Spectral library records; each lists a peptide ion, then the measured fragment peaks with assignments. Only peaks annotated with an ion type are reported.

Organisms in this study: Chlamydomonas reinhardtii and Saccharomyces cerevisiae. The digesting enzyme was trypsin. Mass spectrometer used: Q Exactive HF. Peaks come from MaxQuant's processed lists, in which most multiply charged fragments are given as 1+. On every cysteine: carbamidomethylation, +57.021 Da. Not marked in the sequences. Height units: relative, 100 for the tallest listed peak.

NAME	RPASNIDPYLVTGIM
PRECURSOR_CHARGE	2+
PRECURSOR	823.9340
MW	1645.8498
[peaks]
  (136.076 | 35) immonium Y
  (143.118 | 9) internal GI-CO
  (150.059 | 9) y(1)
  (171.113 | 8) internal GI
  (173.129 | 7) internal VT-CO
  (183.114 | 6) internal VT-H2O
  (201.124 | 14) internal VT
  (228.135 | 6) internal NI
  (233.129 | 6) internal PY-CO
  (261.121 | 8) internal PY
  (263.143 | 8) y(2)
  (272.160 | 13) internal TGI
  (421.214 | 6) y(4)
  (613.833 | 8) b(11)++
  (639.350 | 7) b(6)
  (664.347 | 6) b(12)++
  (736.363 | 5) b(7)-H2O
  (754.384 | 72) b(7)
  (851.438 | 35) b(8)
  (986.506 | 11) a(9)
  (1014.501 | 100) b(9)
  (1099.586 | 12) a(10)
  (1127.585 | 98) b(10)
  (1198.657 | 14) a(11)
  (1226.661 | 26) b(11)
  (1309.686 | 9) b(12)-H2O
  (1384.721 | 24) b(13)
//
Confidence in the match: confident